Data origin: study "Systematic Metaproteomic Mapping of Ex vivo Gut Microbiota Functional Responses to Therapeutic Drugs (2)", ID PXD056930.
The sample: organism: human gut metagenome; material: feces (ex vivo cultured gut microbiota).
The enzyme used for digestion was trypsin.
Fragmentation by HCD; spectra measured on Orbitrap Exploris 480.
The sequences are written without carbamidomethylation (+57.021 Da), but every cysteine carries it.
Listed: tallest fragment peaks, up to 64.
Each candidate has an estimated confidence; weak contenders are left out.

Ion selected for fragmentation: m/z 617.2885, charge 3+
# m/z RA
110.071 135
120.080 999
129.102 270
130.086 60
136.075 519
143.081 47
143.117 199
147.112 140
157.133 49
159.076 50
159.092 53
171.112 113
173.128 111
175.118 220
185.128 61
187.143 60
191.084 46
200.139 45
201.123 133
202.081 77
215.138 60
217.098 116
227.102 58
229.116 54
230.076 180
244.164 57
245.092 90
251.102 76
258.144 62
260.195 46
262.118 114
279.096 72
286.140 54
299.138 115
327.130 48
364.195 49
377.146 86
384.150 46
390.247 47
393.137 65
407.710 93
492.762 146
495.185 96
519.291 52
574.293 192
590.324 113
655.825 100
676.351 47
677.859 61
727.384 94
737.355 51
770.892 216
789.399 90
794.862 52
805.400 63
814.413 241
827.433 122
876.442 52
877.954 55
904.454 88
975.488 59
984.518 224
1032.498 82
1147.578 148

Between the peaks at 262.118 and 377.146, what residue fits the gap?
Measured gap 115.028 versus residue mass 115.027: a match to aspartate (D).

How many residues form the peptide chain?
15 residues.

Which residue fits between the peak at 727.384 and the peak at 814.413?
Observed 87.029, residue mass 87.032, matched to serine (S).

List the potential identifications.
{"FNDYYYGISHAESKR": "99%"}

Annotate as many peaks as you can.
120.080: imm. F, 136.075: imm. Y, 814.413: y7, 984.518: y9, 175.118: y1, 143.117: int(GI-CO), 574.293: y10 2+, 230.076: int(ND), 1147.578: y10, 492.762: y9 2+, 110.071: imm. H, 201.123: int(IS), 299.138: int(YY-CO), 262.118: b2, 171.112: int(GI), 590.324: y5, 173.128: int(IS-CO), 655.825: y11 2+, 727.384: y6, 407.710: y7 2+, 245.092: b2-NH3, 377.146: b3, 202.081: int(ND-CO), 251.102: int(DY-CO), 279.096: int(DY), 393.137: int(NDY), 258.144: int(GIS), 794.862: y13 2+, 519.291: y4, 737.355: y12 2+, 364.195: y6 2+, 327.130: int(YY), 390.247: y3

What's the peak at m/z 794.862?
mz=794.862; ion=y13 2+; description=the last 13 residues (DYYYGISHAESKR), charge 2+

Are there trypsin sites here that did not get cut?
1 missed, following K14.

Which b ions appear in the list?
b2 and b3.